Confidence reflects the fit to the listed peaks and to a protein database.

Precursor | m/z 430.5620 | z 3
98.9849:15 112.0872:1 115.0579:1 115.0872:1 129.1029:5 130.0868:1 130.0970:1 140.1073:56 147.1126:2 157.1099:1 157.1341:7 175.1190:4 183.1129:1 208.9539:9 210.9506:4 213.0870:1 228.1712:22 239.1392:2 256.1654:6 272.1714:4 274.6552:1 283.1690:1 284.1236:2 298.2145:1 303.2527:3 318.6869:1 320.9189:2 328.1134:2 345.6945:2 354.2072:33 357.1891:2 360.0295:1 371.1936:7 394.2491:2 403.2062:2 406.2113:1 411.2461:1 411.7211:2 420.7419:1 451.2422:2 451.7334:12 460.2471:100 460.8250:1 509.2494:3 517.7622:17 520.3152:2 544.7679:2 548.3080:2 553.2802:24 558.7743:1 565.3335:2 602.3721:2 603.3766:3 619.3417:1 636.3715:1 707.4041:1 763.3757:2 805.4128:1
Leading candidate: K(prop)ADPDAAHRPR (confidence 80%); alternatively (prop)-KADPDAAHRPR (confidence 5%)
Too few site-determining ions to place the modification firmly.
Source protein: RNA demethylase ALKBH5 (ALKBH5, Q6P6C2); Position in protein: 328-338
Peaks accounted for, assuming the first:
98.9849 15 none
112.0872 1 immonium R-NH3
115.0579 1 none
115.0872 1 none
129.1029 5 none
130.0868 1 none
130.0970 1 none
140.1073 56 none
147.1126 2 none
157.1099 1 y1-H2O
157.1341 7 a1
175.1190 4 y1
183.1129 1 none
208.9539 9 none
210.9506 4 none
213.0870 1 int DP
228.1712 22 a2
239.1392 2 b2-NH3
256.1654 6 b2
272.1714 4 y2
274.6552 1 y4-NH3^2
283.1690 1 y4^2
284.1236 2 int ADP
298.2145 1 none
303.2527 3 none
318.6869 1 y5^2
320.9189 2 none
328.1134 2 int DPD
345.6945 2 y6-NH3^2
354.2072 33 y6^2
357.1891 2 none
360.0295 1 none
371.1936 7 b3
394.2491 2 none
403.2062 2 y7-NH3^2
406.2113 1 none
411.2461 1 y3-NH3
411.7211 2 y7^2
420.7419 1 none
451.2422 2 y8-H2O^2
451.7334 12 y8-NH3^2
460.2471 100 y8^2
460.8250 1 none
509.2494 3 y9-NH3^2
517.7622 17 y9^2
520.3152 2 none
544.7679 2 y10-NH3^2
548.3080 2 y4-NH3
553.2802 24 y10^2
558.7743 1 none
565.3335 2 y4
602.3721 2 none
603.3766 3 none
619.3417 1 y5-NH3
636.3715 1 y5
707.4041 1 y6
763.3757 2 none
805.4128 1 y7-NH3

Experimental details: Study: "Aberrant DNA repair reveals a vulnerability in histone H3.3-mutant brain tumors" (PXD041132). Material from Homo sapiens was analysed. Conditions of this sample: strain: U2OS; material: cells (histone gel bands from total extract). Protease for the digest: trypsin. Recorded with HCD fragmentation (instrument: Q Exactive HF).